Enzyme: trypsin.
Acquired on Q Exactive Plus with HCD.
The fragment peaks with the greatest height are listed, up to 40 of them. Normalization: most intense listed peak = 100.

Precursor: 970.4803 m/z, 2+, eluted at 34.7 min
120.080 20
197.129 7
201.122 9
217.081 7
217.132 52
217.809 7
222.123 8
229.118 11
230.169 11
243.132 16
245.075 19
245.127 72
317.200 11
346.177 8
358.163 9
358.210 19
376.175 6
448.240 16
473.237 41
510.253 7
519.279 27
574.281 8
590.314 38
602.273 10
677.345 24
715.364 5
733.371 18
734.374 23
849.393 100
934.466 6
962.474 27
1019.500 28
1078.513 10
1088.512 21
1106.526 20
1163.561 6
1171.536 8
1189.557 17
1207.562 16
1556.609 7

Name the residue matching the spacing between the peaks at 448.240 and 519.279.
Gap: 71.039 | Match: alanine (A) | Residue mass: 71.037

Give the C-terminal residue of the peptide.
Leucine or isoleucine [L/I].

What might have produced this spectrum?
1) (tmt)-SMAASGDLGSTPFLDEL (0.99)

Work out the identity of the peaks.
b7 (849.393), PF internal (245.127), PF-CO internal (217.132), PFLD internal (473.237), b4 (590.314), b9 (1019.500), b3 (519.279), b8 (962.474), b5 (677.345), b6 (734.374), b10-H2O (1088.512), b10 (1106.526), imm F (120.080), DE internal (245.075), PFL internal (358.210), y6 (733.371), b11-H2O (1189.557), b11 (1207.562), y2-H2O (243.132), b2 (448.240), DL internal (229.118), cleaved tag (230.169), b1 (317.200), y3-H2O (358.163), DL-CO internal (201.122), TPF internal (346.177), DE-CO internal (217.081), y6-H2O (715.364)

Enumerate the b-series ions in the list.
b1, b2, b3, b4, b5, b6, b7, b8, b9, b10 and b11.

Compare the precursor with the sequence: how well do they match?
The deviation from the calculated m/z of 970.4797 is +0.7 ppm.

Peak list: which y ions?
y6.

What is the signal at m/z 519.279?
The signal at m/z 519.279 corresponds to b3, namely the first 3 residues (SMA), charge 1+.